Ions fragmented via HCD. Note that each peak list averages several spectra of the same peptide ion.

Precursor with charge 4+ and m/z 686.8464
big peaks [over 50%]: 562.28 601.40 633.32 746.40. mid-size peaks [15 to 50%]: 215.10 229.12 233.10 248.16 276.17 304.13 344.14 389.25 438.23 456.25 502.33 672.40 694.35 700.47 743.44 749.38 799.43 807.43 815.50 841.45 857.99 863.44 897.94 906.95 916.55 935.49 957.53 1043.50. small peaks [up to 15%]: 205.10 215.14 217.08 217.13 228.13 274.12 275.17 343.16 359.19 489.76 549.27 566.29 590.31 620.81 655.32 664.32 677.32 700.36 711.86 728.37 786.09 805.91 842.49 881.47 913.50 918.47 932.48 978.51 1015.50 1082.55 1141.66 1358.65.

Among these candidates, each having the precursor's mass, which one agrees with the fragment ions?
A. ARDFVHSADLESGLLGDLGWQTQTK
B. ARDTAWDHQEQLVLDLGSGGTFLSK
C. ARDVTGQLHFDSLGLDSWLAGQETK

Option C. How many b and y ions does each candidate match? 2 for A, 1 for B and 15 for C.

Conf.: 0.99
What each peak is: 215.10 = int(DV); 229.12 = int(LD); 248.16 = y(2); 274.12 = int(SW); 359.19 = y(3)-H2O; 489.76 = b(9)++; 562.28 = y(5); 620.81 = b(11)++; 633.32 = y(6); 655.32 = b(12)-H2O++; 664.32 = b(12)++; 700.36 = y(13)-H2O++; 711.86 = b(13)-H2O++; 728.37 = b(7); 746.40 = y(7); 749.38 = b(14)++; 805.91 = b(15)++; 841.45 = b(8); 863.44 = b(16)++; 897.94 = b(17)-H2O++; 906.95 = b(17)++; 932.48 = y(8); 978.51 = b(9)